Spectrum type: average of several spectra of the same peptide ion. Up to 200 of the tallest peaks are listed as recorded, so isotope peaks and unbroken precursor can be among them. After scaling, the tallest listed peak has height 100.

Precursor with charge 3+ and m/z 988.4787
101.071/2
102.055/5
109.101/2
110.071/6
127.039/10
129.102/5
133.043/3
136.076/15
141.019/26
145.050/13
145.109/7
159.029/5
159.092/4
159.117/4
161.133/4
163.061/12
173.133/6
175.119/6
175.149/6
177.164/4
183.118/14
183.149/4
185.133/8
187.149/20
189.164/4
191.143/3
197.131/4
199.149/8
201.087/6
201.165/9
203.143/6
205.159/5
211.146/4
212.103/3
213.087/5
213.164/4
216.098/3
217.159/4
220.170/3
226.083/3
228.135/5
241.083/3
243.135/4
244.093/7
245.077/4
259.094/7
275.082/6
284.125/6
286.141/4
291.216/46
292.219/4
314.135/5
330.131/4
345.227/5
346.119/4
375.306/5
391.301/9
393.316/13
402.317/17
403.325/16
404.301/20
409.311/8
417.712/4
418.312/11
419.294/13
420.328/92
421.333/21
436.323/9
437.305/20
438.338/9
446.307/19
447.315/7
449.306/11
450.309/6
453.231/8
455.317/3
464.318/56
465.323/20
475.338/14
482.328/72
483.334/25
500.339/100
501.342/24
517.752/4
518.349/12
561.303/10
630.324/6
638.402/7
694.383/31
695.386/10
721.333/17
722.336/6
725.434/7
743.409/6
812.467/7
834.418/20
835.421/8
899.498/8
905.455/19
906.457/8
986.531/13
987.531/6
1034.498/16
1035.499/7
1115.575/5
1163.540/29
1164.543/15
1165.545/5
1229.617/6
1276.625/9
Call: [+144.1021]-SISEC[+57.0215]LAEEIINC[+57.0215]ANESSSSYAIK[+144.1021] [secure]
Mods: an iTRAQ 4-plex tag on the N-terminus, carbamidomethylation on C5, carbamidomethylation on C13 and an iTRAQ 4-plex tag on K24 | Share of listed intensity explained: 27% | Cleavages seen: 18 of 23 | Order not fixed by the main ion series: S1-I2, S3-E4, I11-A14
Interpreted peaks:
immonium E: 102.055
immonium C(cam): 133.043
immonium Y: 136.076
whole tag: 145.109
y1: 291.216
y1 13C: 292.219
int(AEE): 330.131
b2: 345.227
int(NC[+57.0215]A): 346.119
y2: 404.301
y3: 475.338
b4: 561.303
y4: 638.402
b5: 721.333
b5 13C: 722.336
y5: 725.434
y6: 812.467
b6: 834.418
b6 13C: 835.421
y7: 899.498
b7: 905.455
b7 13C: 906.457
y8: 986.531
y8 13C: 987.531
b8: 1034.498
b8 13C: 1035.499
y9: 1115.575
b9: 1163.540
b9 13C: 1164.543
b9 13C2: 1165.545
y10: 1229.617
b10: 1276.625

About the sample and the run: The sample material stems from Plasmodium falciparum. Fragmentation by HCD.